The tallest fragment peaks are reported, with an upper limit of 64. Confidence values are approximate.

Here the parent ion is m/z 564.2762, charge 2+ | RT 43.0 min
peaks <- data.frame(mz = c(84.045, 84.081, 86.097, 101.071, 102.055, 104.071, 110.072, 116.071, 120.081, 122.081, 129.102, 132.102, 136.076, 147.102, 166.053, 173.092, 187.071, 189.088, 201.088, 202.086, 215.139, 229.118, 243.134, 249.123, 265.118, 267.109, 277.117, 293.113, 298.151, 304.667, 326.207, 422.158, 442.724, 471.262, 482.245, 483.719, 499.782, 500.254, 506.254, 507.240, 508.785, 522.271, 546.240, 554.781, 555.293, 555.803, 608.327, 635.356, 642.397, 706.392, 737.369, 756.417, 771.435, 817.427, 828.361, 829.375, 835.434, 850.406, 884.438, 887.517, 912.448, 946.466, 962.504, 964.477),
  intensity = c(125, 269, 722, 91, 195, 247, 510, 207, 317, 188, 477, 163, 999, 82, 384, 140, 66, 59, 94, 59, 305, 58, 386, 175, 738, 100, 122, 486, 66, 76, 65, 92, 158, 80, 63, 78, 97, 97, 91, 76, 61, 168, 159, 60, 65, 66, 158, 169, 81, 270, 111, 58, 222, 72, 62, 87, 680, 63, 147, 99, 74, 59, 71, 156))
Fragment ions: 166.053 -> y1 +M[Oxidation]; 265.118 -> y2 +V; 522.271 -> y4 +RT; 635.356 -> y5 +I; 706.392 -> y6 +A; 835.434 -> y7 +E; 964.477 -> y8 +E; 293.113 -> b2 +YE; 422.158 -> b3 +E; 642.397 -> y6-CH4SO; 771.435 -> y7-CH4SO; 817.427 -> y7-H2O; 946.466 -> y8-H2O; 173.092 -> internal-EA-CO; 201.088 -> internal-EA; 84.045 -> imm. E-H2O; 86.097 -> imm. L/I; 102.055 -> imm. E; 136.076 -> imm. Y
Top hit: YEEAIRTVM[Oxidation], confident
PTMs: oxidation on M9
Elemental formula: C48H78N12O17S
Calculated mass: 1126.5329 Da
Precursor mass error: +4.4 ppm
Explained intensity: 49%
Bond coverage: 7 of 8
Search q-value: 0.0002
From protein: Pre-mRNA-splicing factor SYF1 (XAB2, Q9HCS7)
Measured neutral mass: 1126.538 Da
Order taken from the database: R6-T7

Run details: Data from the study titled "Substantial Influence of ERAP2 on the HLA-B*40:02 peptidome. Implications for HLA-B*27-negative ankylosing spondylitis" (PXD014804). The analysed material came from Homo sapiens. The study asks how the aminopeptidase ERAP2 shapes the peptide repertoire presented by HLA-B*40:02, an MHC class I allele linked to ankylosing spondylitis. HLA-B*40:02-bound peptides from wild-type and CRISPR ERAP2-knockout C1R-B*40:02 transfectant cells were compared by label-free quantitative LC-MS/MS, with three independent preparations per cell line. Recorded for this sample: strain: HMy2.C1R transfected with HLA-B*40:02; material: B lymphoblastoid cells; extract: HLA class I-bound peptides (W6/32 immunoaffinity, acid elution). No protease was added before measurement. Instrument = Q Exactive; fragmentation = HCD.